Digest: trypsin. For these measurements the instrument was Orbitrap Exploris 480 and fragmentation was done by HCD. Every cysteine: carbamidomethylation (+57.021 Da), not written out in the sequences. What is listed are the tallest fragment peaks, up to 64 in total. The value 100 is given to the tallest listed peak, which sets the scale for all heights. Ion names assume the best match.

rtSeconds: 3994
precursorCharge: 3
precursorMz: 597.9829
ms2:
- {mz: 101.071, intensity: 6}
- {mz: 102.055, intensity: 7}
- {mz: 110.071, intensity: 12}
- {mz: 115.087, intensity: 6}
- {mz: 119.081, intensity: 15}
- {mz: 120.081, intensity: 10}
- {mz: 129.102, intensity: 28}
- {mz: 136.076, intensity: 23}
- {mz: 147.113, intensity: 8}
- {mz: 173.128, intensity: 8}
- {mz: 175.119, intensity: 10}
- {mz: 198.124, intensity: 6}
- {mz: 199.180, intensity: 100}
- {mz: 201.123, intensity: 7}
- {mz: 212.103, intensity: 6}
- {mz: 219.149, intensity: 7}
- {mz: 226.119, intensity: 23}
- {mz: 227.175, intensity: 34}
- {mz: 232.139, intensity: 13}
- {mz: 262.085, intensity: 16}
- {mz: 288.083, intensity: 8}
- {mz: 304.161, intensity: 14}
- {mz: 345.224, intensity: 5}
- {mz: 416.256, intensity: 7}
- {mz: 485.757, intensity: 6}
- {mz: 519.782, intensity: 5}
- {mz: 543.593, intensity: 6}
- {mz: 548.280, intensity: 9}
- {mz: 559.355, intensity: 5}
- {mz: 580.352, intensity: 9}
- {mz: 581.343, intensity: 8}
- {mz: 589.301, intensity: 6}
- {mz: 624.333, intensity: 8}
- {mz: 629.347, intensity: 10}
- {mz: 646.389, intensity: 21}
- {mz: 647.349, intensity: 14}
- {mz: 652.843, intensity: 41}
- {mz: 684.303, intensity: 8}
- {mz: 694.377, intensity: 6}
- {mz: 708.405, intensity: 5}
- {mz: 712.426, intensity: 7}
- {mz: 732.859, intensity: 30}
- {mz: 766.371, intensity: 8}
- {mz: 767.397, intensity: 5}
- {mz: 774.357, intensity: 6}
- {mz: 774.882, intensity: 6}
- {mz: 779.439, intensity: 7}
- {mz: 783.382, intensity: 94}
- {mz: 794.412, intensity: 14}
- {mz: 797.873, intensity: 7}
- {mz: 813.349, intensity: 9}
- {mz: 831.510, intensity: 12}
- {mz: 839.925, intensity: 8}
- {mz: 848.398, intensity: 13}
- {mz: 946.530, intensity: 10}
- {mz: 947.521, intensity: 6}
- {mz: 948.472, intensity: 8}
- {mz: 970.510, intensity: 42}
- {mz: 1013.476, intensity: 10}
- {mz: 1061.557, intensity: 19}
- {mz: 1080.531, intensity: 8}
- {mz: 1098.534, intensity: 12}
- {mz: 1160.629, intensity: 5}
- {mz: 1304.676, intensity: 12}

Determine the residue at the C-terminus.
Residue: arginine (R).

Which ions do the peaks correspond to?
175.12: y1
199.18: a2
227.18: b2
232.14: y2
262.09: internal TC
288.08: internal DDG
345.22: y3
416.26: y8^2+
559.36: y5
624.33: y12^2+
646.39: y6
652.84: y13^2+
732.86: y14^2+
783.38: y15^2+
831.51: y8
839.93: y16^2+
946.53: y9
1061.56: y10
1160.63: y11
1304.68: y13

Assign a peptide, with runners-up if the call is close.
1) LITCGSVDDGKSTLIGR - 0.99

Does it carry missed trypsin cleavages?
Number missed: 1, directly after K11.

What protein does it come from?
Sulfate adenylyltransferase subunit 1 (cysN, Q1MJV4, Rhizobium johnstonii), residues 33 to 49; number of other genes with the same peptide: 1.

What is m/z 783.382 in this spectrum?
Identity of m/z 783.382: y15^2+ - the last 15 residues (TCGSVDDGKSTLIGR), charge 2+.

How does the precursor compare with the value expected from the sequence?
Calculated m/z: 597.9805; error: +4.0 ppm.